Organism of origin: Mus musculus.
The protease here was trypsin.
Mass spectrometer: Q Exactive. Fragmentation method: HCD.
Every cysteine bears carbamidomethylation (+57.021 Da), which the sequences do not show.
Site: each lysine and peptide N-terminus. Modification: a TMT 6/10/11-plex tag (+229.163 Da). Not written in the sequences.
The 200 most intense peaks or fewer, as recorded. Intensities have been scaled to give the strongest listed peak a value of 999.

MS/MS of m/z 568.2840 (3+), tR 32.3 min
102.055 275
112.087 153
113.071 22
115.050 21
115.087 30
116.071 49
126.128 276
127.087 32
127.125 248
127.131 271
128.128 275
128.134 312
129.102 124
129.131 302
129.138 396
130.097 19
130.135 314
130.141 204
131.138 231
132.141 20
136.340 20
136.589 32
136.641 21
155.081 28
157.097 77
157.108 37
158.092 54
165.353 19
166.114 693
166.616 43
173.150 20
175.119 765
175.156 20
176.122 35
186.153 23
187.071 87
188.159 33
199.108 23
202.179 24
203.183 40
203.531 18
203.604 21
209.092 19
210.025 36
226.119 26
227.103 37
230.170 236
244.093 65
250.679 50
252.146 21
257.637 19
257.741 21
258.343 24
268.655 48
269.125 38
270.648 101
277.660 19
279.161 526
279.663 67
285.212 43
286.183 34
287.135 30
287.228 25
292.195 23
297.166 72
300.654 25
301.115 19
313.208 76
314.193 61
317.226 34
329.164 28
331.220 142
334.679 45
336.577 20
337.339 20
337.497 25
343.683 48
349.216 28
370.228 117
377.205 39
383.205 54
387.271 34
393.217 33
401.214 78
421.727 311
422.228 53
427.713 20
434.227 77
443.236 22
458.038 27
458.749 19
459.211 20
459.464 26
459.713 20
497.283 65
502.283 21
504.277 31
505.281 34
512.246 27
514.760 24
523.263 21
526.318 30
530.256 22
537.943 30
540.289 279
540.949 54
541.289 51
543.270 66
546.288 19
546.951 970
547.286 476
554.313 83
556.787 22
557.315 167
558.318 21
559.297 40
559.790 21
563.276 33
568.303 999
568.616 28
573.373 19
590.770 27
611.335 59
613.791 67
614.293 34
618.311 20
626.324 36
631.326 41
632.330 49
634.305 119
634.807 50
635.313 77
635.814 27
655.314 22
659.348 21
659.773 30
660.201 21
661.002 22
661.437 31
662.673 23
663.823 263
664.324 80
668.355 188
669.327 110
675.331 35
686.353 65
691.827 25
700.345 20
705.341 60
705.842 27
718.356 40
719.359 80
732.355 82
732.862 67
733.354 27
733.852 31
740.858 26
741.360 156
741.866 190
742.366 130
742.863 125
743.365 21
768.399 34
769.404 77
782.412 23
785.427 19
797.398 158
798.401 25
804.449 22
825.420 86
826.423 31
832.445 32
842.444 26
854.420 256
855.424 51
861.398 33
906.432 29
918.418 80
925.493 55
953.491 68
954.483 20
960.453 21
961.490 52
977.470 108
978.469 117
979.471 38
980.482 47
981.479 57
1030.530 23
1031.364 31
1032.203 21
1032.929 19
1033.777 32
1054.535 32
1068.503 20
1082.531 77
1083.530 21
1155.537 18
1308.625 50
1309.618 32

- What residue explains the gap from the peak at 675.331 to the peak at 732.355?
  gap=57.024; residue=glycine (G); residue mass=57.021

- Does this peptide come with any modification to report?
  Yes - oxidation on M1.

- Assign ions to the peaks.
  y1 at 175.119 | y2 at 331.220 | y2²⁺ at 166.114 | y4 at 557.315 | y4²⁺ at 279.161 | y5 at 686.353 | y5²⁺ at 343.683 | y6 at 785.427 | y6²⁺ at 393.217 | y7 at 842.444 | y7²⁺ at 421.727 | y9²⁺ at 514.760 | y10²⁺ at 543.270 | y13²⁺ at 663.823 | b1 at 377.205 | b2 at 434.227 | b4 at 618.311 | b5 at 675.331 | b6 at 732.355 | b7 at 861.398 | b8 at 918.418 | y1-H2O at 157.108 | y1-NH3 at 158.092 | y2-H2O at 313.208 | y2-NH3 at 314.193 | y3-NH3 at 443.236 | y4-NH3 at 540.289 | y4-NH3²⁺ at 270.648 | y5-NH3 at 669.327 | y5-H2O²⁺ at 334.679 | y6-NH3 at 768.399 | y7-NH3 at 825.420 | y10-NH3 at 1068.503 | y11-NH3 at 1155.537 | y13-H2O at 1308.625 | y13-NH3²⁺ at 655.314 | b2-CH4SO at 370.228 | b4-CH4SO at 554.313 | b5-CH4SO at 611.335 | b6-CH4SO at 668.355 | b7-CH4SO at 797.398 | b8-CH4SO at 854.420 | b9-CH4SO at 953.491 | b10-CH4SO at 1082.531 | parent-CH4SO³⁺ at 546.951 | int(GG) at 115.050 | int(GP-CO) at 127.087 | int(GV-CO) at 129.102 | int(GP) at 155.081 | int(GV) at 157.097 | int(GE) at 187.071 | int(EP-CO) at 199.108 | int(EP-H2O) at 209.092 | int(EP) at 227.103 | int(GGE) at 244.093 | int(GGEG) at 301.115 | int(PER) at 383.205 | int(EPER) at 512.246 | immonium E at 102.055 | immonium R-NH3 at 112.087 | whole tag at 230.170 | reporter at 126.128 | reporter at 127.125 | reporter at 127.131 | reporter at 128.128 | reporter at 128.134 | reporter at 129.131 | reporter at 129.138 | reporter at 130.135 | reporter at 130.141 | reporter at 131.138 | reporter+i at 132.141 | y2²⁺+i at 166.616 | y1+i at 176.122 | y4²⁺+i at 279.663 | y7²⁺+i at 422.228 | y4-NH3+i at 541.289 | parent-CH4SO³⁺+i at 547.286 | y4+i at 558.318 | y13²⁺+i at 664.324 | b6+i at 733.354 | b7-CH4SO+i at 798.401 | y7-NH3+i at 826.423 | b8-CH4SO+i at 855.424 | b10-CH4SO+i at 1083.530 | y13-H2O+i at 1309.618

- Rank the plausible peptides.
  M[+15.9949]GPSGGEGVEPERR (99%)